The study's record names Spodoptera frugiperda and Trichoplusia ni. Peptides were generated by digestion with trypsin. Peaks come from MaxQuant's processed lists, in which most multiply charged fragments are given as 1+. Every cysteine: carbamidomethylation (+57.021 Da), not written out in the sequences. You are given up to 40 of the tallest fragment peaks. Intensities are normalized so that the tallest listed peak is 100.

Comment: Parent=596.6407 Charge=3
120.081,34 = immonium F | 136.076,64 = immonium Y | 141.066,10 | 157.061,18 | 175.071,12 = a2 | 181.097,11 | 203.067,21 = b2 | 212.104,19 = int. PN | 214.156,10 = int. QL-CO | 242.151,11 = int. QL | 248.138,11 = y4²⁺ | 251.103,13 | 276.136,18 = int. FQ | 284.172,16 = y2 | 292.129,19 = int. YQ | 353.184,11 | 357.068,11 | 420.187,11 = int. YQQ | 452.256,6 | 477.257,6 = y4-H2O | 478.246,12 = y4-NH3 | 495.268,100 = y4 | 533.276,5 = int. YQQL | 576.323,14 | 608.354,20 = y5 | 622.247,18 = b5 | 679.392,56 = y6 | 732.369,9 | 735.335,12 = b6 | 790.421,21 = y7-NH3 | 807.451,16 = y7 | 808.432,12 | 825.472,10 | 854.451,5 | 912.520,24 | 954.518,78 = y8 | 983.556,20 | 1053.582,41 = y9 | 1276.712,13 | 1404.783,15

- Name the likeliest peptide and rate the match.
  * SDYQQLVFQALPNHK - 99%

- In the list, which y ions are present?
  y2, y4, y5, y6, y7, y8 and y9.